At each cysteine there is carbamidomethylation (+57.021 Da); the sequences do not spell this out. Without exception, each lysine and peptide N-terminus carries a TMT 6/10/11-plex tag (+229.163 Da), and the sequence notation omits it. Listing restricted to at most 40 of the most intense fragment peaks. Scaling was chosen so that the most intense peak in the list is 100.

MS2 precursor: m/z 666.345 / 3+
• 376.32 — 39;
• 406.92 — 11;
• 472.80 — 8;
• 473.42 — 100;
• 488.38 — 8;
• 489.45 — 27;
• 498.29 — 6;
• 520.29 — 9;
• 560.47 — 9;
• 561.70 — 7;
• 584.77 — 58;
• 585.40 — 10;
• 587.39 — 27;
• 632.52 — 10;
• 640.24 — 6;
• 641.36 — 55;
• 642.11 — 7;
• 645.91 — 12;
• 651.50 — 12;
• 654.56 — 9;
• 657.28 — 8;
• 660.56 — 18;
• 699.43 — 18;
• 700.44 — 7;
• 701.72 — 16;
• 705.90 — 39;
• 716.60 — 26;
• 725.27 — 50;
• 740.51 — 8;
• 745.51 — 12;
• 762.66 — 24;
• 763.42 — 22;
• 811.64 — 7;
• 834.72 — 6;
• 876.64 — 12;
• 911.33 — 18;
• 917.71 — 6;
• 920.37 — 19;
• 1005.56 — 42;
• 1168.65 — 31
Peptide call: GEDTLMEYLENPK
Match probability: 0.99
Modifications: only the fixed ones | Elemental formula: C82[13C]8H143N17[15N]2O29S | Theoretical neutral mass: 1996.0229 Da | Cleavages seen: 8 of 12 | From protein: Cytochrome c, somatic (Cycs, P62897) | Organism: Mus musculus | Measured neutral mass: 1996.013 Da | Stretches of unproven order: G1-L5
Assigned peaks: 376.32 y1 | 473.42 y2 | 587.39 y3 | 716.60 y4 | 745.51 b5 | 876.64 b6 | 1005.56 b7 | 1168.65 b8 | 584.77 b8 2+ | 641.36 b9 2+ | 705.90 b10 2+ | 699.43 y4-NH3 | 632.52 b4 or b9-H2O 2+ | 660.56 parent-H2O 3+ | 700.44 y4-NH3 13C

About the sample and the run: In terms of species, the sample is from Mus musculus. Whole hearts lysed in SDS buffer, reduced/alkylated, methanol/chloroform precipitated, Lys-C/trypsin digested, TMT 10-plex labelled, basic reversed-phase fractionated into 24 fractions, LC-MS/MS on Orbitrap Fusion. Recorded for this sample: strain: Diversity Outbred; material: heart; mixed in run: 10 mice of ages 6, 12 and 18 months, both sexes. Digested with trypsin. The instrument in this experiment was Orbitrap Fusion; ions were fragmented by CID. The fragment scans are low resolution (about ±0.5 m/z).